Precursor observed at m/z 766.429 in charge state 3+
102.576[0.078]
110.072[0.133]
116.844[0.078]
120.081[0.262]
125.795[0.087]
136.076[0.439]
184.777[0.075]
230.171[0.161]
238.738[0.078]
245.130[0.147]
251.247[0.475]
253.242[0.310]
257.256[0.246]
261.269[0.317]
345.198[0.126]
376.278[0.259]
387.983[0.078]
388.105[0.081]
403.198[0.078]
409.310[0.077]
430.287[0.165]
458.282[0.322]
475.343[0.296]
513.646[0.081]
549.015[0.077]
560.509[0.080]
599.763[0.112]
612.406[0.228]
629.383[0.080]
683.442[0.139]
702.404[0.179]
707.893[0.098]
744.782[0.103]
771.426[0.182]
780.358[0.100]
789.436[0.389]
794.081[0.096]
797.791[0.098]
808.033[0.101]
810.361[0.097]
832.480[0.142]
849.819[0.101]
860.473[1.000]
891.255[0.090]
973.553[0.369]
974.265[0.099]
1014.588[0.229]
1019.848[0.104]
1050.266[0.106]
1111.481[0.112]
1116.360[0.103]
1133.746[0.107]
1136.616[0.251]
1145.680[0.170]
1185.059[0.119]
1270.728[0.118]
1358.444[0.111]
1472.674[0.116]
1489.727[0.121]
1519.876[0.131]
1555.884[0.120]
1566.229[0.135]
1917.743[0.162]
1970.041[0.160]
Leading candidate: [TMT6plex]-DIPFSAIYFPAYAHVK[TMT6plex] (99%)
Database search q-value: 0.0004 | Species: Mytilus galloprovincialis | Neutral mass: 2296.265 Da | Order not fixed by the main ion series: P3-F4, P10-Y12
Fragment matches: 860.473 b6 | 136.076 Imm-Y | 789.436 b5 | 973.553 b7 | 458.282 b2 | 475.343 y2 | 120.081 Imm-F | 376.278 y1 | 1136.616 b8 | 1014.588 y7 | 612.406 y3 | 771.426 b5-18 | 702.404 b4 | 430.287 a2 | 230.171 whole tag | 245.130 int(PF) | 832.480 a6 | 683.442 y4 | 110.072 Imm-H | 345.198 b1 | 403.198 int(PFSA)

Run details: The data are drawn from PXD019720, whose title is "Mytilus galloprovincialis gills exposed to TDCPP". In terms of species, the sample is from Mytilus galloprovincialis. Conditions of this sample: run type: fraction series; material: gills; mixed conditions: control, solvent control (acetone) and TDCPP 10 µg/L at 7 and 28 days; extract: high pH reversed-phase peptide fraction; fraction: fraction 8. The peptides come from proteins digested with trypsin. These spectra were measured on LTQ Orbitrap Elite.